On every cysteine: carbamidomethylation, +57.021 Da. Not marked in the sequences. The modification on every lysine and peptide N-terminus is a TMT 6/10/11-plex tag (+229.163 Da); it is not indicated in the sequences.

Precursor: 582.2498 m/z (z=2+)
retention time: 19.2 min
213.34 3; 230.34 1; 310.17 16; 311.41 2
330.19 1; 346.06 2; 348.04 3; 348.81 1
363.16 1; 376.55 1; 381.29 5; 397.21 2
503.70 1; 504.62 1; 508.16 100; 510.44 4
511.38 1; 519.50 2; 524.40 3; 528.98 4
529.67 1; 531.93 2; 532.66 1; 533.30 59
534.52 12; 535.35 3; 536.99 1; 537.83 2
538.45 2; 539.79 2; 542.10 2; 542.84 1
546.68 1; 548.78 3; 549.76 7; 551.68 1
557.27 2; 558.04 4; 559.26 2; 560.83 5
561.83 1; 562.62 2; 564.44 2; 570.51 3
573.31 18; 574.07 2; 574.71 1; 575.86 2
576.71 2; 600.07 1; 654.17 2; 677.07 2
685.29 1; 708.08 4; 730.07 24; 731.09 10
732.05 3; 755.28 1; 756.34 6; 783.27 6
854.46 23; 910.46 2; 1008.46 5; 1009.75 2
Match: S[Phospho]QEEAPGH
Chance of being right: 0.99
Modifications: phosphorylation on S1
Chemical formula: C42[13C]4H72N12[15N]O20P
Theoretical neutral mass: 1162.4859 Da
Error: -0.7 ppm
Cleavages seen: 6 of 7
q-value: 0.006
Protein: Neurosecretory protein VGF (Vgf, Q0VGU4)
Organism: Mus musculus
Measured neutral mass: 1162.485 Da
Specificity: one end was not made by the enzyme
Order not shown by the fragments: Q2-E3
Labelled peaks:
213.34 → y2
310.17 → y3
381.29 → y4
397.21 → b1
508.16 → b2-17
510.44 → y5
511.38 → y5+i
533.30 → precursor-98^2
573.31 → precursor-18^2
756.34 → b5-98
783.27 → b4
854.46 → b5
1008.46 → b7

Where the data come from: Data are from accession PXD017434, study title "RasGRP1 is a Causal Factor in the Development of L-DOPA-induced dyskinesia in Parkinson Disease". The origin of the sample is Mus musculus. Sample conditions: material: striatum; treatment: L-DOPA; extract: phosphopeptide enrichment (Fe-NTA). Protein cleavage by trypsin. The instrument in this experiment was Orbitrap Fusion; ions were fragmented by CID. MS2 resolution: low (0.5 m/z tolerance).